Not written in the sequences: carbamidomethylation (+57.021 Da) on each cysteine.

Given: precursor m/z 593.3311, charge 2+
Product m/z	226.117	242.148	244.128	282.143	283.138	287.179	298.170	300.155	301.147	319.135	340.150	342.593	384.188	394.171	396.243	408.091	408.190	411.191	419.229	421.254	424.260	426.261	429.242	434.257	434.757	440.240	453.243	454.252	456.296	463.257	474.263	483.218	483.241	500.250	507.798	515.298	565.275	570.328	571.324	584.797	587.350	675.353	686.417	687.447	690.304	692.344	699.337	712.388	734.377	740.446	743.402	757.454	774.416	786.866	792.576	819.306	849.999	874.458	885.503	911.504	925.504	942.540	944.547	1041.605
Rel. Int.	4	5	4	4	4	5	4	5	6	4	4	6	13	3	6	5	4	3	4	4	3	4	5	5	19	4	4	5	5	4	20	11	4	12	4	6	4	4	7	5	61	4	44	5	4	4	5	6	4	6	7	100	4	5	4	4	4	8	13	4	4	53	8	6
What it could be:
#1 GSVGQAVLGELR [0.99]
Mods: none
Formula: C50H88N16O17
Theoretical neutral mass: 1184.6513 Da
Intensity explained: 62%
Source protein: Long-chain-fatty-acid--CoA ligase (CCNA_00993, A0A0H3C678)
Residues: 325-336
Matched peaks: 757.454: y7, 587.350: y5, 942.540: y9, 686.417: y6, 474.263: y4, 885.503: y8, 500.250: b6, 483.218: b6-NH3, 712.388: b8, 301.147: b4, 1041.605: y10, 300.155: internal LGE, 434.257: y8-H2O 2+, 244.128: b3, 925.504: y9-NH3, 463.257: y9-NH3 2+, 282.143: internal LGE-H2O, 226.117: b3-H2O, 570.328: y5-NH3, 283.138: b4-H2O, 411.191: b5-H2O

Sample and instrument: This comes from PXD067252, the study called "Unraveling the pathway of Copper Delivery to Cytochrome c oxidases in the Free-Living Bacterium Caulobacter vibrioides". The sample material stems from Caulobacter vibrioides NA1000. Proteins were subjected to digestion with trypsin. These spectra were measured on timsTOF Pro.